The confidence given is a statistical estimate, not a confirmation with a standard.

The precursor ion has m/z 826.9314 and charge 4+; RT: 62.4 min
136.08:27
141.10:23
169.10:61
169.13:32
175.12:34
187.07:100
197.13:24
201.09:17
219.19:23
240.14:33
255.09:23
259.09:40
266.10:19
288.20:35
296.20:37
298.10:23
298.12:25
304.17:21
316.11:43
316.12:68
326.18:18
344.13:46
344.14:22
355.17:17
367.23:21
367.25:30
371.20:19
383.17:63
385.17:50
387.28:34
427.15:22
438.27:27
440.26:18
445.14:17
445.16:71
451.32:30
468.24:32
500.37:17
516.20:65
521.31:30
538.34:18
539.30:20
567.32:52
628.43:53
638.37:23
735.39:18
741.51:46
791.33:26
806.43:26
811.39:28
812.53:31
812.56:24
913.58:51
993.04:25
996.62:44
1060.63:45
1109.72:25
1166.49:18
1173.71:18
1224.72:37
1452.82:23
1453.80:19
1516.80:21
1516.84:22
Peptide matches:
1. [Acetyl]-SGEEAPVVAAEPAAPAIGEPMDIM[Oxidation]TALQLVLR, 0.90
Modifications: acetylation on the N-terminus and oxidation on M24 | Molecular formula: C144H238N36O48S2 | Theoretical neutral mass: 3303.6731 Da | Share of listed intensity explained: 45% | Bonds covered: 16 of 31 | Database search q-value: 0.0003 | Source protein: 40S ribosomal protein S12 (Ahy_B09g094638, A0A444XBV0)
Fragment annotation: b2 at 187.07, b4 at 445.16, b3 at 316.12, b5 at 516.20, y5 at 628.43, PVVAAE internal at 567.32, y8 at 913.58, PMD internal at 344.13, y6 at 741.51, y9 at 1060.63, PVV internal at 296.20, y2 at 288.20, y1 at 175.12, y3 at 387.28, PAA internal at 240.14, y7 at 812.53, PAAPAI internal at 521.31, b8 at 811.39, b4-18 at 427.15, y13 at 1516.84, y10 at 1173.71, y4 at 500.37

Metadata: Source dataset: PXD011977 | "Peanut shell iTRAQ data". The sample was obtained from Arachis hypogaea. The sample: run type: fraction series; material: shell; extract: high-pH reversed-phase peptide fraction; itraq channels: mixed treatment conditions. The digestion used trypsin. Note that the instrument was TripleTOF 5600.